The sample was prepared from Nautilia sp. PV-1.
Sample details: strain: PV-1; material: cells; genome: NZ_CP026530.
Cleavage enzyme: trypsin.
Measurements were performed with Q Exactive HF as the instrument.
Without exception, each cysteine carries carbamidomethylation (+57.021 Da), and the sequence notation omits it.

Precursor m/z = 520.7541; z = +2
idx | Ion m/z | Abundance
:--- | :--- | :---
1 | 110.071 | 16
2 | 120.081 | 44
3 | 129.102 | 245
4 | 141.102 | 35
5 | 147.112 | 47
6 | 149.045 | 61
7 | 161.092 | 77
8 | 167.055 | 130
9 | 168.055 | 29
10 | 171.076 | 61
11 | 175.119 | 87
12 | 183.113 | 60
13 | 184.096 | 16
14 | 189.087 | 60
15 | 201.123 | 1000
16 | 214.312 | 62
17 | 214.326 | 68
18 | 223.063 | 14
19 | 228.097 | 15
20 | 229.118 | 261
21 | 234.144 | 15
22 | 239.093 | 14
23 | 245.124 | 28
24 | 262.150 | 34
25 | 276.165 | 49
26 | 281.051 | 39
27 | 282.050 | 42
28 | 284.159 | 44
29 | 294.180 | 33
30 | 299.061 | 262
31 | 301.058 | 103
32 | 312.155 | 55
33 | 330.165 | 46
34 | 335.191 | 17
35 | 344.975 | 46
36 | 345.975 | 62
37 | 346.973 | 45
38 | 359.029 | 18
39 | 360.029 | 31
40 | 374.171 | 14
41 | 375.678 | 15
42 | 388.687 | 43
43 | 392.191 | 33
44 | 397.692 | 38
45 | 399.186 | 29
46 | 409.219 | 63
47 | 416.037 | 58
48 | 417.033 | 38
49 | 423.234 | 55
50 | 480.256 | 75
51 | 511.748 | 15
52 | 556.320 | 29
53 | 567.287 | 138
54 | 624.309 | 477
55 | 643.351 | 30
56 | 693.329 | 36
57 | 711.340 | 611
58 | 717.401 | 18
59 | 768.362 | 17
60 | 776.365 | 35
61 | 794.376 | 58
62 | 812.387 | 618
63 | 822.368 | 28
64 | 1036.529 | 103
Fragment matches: y1 +R (175.12), y2 +S (262.15), y3 +F (409.22), y4 +A (480.26), y5 +S (567.29), y6 +G (624.31), y7 +S (711.34), y8 +T (812.39), b2 +DL (229.12), b3 +T (330.17), y2-NH3 (245.12), y3-NH3 (392.19), y7-H2O (693.33), y8-H2O (794.38), y8-H2O++ (397.69), b3-H2O (312.16), b4-H2O (399.19), a2 (201.12), p-H2O++ (511.75), int(TS-CO) (161.09), int(TS-H2O) (171.08), int(TS) (189.09), imm(F) (120.08)
Candidates:
1) DLTSGSAFSR (0.99)
Mods: none; Monoisotopic mass: 1039.4934 Da; Explained intensity: 65%; Bond coverage: 8 of 9; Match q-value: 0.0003; From protein: Oligoendopeptidase F (NAMH_0499, B9L8F9)